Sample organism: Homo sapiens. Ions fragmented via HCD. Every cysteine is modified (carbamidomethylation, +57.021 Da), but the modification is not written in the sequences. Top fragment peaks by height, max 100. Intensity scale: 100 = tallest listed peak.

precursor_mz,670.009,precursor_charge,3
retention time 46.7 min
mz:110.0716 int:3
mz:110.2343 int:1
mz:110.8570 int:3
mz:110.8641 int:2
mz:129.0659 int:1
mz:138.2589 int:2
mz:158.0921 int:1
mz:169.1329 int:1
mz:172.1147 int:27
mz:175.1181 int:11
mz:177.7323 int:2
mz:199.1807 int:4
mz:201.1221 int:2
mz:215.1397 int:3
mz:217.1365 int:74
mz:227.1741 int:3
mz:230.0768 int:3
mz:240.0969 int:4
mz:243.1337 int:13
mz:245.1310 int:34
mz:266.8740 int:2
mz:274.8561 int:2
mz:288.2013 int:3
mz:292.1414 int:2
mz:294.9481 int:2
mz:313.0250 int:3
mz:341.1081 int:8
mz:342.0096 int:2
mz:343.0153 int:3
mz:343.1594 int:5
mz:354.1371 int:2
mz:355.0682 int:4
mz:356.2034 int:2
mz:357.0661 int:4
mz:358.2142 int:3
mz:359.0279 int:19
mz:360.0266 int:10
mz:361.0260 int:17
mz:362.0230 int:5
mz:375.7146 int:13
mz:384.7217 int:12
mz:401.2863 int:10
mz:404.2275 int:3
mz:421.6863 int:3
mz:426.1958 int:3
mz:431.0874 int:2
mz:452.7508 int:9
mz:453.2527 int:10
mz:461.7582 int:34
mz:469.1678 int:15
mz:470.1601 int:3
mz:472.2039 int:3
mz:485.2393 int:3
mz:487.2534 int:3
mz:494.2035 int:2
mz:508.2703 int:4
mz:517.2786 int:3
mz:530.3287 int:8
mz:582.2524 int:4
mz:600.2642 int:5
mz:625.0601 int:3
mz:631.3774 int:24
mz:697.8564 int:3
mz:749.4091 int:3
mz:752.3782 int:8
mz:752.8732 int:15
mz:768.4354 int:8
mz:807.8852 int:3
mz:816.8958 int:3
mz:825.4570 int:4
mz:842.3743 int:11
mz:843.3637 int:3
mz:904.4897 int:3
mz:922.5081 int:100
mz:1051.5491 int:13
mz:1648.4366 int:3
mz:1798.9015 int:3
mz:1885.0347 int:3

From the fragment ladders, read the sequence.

Neutral precursor mass: 2007.005 Da, from m/z 670.009 at charge 3+.

Stepping through the y ions from the C-terminus, beginning from water plus a proton (19.018):
y1 175.1181: +156.1003 = R
y2 288.2013: +113.0832 = L/I
y3 401.2863: +113.0850 = L/I
y4 530.3287: +129.0424 = E
y5 631.3774: +101.0487 = T
y6 768.4354: +137.0580 = H
y7 825.4570: +57.0216 = G
y8 922.5081: +97.0511 = P
y9 1051.5491: +129.0410 = E
From the last y ion to the intact peptide (MH+): 956.46 = a stretch that the mass alone does not identify

b series read N-terminus first; origin at a proton (1.007):
b2 245.1310: +244.1237 = maybe F + P, or L/I + M; order not shown
b3 358.2142: +113.0832 = L/I
b4 487.2534: +129.0392 = E

Between the cleavages of b 487.2534 and y 1051.5491, by the precursor mass: 470.22 = a stretch that the mass alone does not identify

So far the sequence reads {244.1237}LE{470.22}EPGHTELLR, with masses in place of the unread parts. Any L could be I.

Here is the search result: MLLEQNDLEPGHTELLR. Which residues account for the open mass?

244.1237 = ML (calculated 244.125)
470.22 = QNDL (calculated 470.213)
Peptide mass: 2007.010 Da (calculated).

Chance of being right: 0.99
Peak labels: y1 at 175.1181, y2 at 288.2013, y3 at 401.2863, y4 at 530.3287, y5 at 631.3774, y6 at 768.4354, y6²⁺ at 384.7217, y7 at 825.4570, y8 at 922.5081, y8²⁺ at 461.7582, y9 at 1051.5491, b2 at 245.1310, b3 at 358.2142, b4 at 487.2534, y1-NH3 at 158.0921, y6-H2O²⁺ at 375.7146, y7-H2O²⁺ at 404.2275, y8-H2O at 904.4897, y8-H2O²⁺ at 452.7508, y9-H2O²⁺ at 517.2786, y13-H2O²⁺ at 752.3782, y13-NH3²⁺ at 752.8732, y14-H2O²⁺ at 816.8958, a2 at 217.1365, int. LL-CO at 199.1807, int. LE-CO at 215.1397, int. LL at 227.1741, int. ND at 230.0768, int. LE at 243.1337, int. PGH at 292.1414, int. NDL at 343.1594, int. NDLE at 472.2039, imm(H) at 110.0716, y8-H2O²⁺ 13C at 453.2527